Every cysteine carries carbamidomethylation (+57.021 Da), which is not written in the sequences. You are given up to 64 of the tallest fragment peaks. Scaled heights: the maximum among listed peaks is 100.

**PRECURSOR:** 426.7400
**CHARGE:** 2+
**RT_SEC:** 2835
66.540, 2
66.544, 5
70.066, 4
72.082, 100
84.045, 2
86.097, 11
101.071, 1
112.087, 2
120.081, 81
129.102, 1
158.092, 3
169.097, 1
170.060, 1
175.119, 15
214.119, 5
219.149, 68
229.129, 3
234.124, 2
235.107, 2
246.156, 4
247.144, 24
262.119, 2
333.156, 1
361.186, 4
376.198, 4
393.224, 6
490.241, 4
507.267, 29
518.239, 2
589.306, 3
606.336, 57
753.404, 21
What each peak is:
72.082  V immonium
112.087  R-17 immonium
120.081  F immonium
158.092  y(1)-17
175.119  y(1)
214.119  VN internal
219.149  a(2)
234.124  NF-28 internal
246.156  y(2)
247.144  b(2)
262.119  NF internal
333.156  NFA internal
361.186  FVN internal
376.198  y(3)-17
393.224  y(3)
490.241  y(4)-17
507.267  y(4)
606.336  y(5)
753.404  y(6)
Leading candidate: VFVNFAR
Match confidence: very high, 99%
Modifications: none | Chemical formula: C41H61N11O9 | Calculated monoisotopic mass: 851.4654 Da | Mass error: +0.1 ppm | Observed mass: 851.465 Da

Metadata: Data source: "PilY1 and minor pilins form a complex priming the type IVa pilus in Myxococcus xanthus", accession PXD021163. The sample material stems from Myxococcus xanthus DK 1622. Proteins were subjected to digestion with trypsin. The measurements were made on Q Exactive.